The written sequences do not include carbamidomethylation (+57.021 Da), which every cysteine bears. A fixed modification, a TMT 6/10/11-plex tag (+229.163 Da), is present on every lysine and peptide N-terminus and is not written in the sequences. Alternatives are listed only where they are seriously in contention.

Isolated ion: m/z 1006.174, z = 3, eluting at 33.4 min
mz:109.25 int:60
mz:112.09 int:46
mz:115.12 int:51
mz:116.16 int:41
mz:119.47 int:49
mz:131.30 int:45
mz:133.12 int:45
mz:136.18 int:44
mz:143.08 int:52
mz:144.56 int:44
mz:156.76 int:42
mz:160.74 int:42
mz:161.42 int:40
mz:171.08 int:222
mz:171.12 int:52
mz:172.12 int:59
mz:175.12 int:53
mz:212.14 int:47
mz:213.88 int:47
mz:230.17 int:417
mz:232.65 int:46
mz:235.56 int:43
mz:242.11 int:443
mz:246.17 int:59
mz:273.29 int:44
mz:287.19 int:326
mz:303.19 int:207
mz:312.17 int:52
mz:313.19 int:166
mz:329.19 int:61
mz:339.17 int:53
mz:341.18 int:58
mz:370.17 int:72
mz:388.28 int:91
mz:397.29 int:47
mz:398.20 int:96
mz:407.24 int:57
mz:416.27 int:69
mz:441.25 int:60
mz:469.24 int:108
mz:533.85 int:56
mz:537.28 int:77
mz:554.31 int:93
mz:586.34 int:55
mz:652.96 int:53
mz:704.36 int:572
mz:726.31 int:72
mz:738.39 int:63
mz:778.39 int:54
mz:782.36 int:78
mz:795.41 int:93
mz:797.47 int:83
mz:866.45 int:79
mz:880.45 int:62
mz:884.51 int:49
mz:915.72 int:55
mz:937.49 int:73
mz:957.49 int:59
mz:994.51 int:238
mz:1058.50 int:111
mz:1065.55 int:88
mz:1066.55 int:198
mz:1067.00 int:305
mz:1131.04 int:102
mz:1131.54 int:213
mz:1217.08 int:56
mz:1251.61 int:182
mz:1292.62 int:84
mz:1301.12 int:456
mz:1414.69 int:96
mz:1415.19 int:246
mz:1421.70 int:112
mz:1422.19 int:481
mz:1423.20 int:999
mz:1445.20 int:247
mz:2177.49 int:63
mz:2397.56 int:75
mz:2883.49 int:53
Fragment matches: nothing assigned
Match: unidentified

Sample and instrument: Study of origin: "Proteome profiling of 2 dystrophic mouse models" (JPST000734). The sample was taken from Mus musculus. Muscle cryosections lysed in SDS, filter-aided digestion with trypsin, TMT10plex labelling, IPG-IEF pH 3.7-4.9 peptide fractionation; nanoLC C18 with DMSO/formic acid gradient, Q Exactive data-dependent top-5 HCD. Sample conditions: strain: C57BL/6 background; material: tibialis anterior muscle; health: mixed: healthy and Duchenne muscular dystrophy models; time: 16 weeks of age; multiplexed genotypes: wild type, mdx, mdx52 (3 mice each); fraction: IEF fraction 70. The digestion used trypsin. Data were collected with HCD fragmentation on Q Exactive.